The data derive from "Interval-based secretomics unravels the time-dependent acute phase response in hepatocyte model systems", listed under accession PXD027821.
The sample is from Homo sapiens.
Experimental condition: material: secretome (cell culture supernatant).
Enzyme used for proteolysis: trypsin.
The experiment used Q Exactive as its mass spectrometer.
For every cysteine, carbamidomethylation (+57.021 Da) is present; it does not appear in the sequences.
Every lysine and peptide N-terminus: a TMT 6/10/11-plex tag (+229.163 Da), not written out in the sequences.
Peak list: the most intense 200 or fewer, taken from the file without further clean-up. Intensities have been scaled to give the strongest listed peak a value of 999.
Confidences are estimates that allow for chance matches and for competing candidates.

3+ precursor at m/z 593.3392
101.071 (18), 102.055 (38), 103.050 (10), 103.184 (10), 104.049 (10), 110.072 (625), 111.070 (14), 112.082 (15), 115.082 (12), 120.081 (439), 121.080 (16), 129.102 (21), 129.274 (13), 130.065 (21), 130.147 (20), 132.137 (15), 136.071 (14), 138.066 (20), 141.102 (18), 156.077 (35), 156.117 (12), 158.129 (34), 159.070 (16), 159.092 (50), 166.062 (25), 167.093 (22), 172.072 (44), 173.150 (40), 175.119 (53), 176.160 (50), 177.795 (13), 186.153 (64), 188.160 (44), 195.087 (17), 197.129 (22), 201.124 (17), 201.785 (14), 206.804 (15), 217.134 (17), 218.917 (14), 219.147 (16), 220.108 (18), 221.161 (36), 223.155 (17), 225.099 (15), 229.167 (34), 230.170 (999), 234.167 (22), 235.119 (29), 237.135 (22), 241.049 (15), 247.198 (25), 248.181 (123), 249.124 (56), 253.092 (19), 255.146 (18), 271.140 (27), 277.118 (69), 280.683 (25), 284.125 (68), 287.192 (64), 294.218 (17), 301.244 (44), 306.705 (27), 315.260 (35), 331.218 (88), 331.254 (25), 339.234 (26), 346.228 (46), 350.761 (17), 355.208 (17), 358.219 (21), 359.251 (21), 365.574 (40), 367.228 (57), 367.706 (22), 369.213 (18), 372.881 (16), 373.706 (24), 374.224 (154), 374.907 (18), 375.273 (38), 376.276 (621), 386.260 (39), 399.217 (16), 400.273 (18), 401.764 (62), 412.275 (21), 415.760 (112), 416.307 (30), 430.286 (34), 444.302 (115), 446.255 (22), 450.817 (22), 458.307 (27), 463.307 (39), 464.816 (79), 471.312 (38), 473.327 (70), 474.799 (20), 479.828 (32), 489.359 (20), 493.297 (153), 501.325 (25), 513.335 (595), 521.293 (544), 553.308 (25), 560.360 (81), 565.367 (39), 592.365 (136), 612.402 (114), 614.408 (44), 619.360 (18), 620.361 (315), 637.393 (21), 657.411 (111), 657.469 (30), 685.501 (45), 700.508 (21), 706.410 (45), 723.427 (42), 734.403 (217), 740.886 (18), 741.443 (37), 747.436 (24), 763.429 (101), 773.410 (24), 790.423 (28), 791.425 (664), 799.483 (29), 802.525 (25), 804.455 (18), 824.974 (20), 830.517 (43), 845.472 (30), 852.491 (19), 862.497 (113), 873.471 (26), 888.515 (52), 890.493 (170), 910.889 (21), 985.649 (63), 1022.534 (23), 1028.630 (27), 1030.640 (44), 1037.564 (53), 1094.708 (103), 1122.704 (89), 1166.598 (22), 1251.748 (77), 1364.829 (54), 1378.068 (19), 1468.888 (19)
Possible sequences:
* GSFVNGVFEVHK (confidence 99%)
Molecular formula: C77[13C]8H130N18[15N]2O21 | Explained intensity: 63% | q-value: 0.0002 | Source protein: Gamma-interferon-inducible protein 16 (IFI16, Q16666) | Neutral mass: 1776.996 Da | Order not shown by the fragments: none
Fragment annotation: 102.055 immonium E, 110.072 immonium H, 120.081 immonium F, 130.147 reporter, 172.072 NG internal, 230.170 whole tag, 237.135 VH internal, 249.124 FE-CO internal, 271.140 VNG internal, 277.118 FE internal, 287.192 b1+, 306.705 y3++, 346.228 a2+, 359.251 y1-NH3+, 374.224 b2+, 376.276 y1+, 493.297 a3+, 513.335 y2+, 521.293 b3+, 592.365 a4+, 612.402 y3+, 620.361 b4+, 706.410 a5+, 734.403 b5+, 741.443 y4+, 763.429 a6+, 773.410 b6-H2O+, 791.425 b6+, 862.497 a7+, 873.471 b7-NH3+, 888.515 y5+, 890.493 b7+, 1037.564 b8+, 1166.598 b9+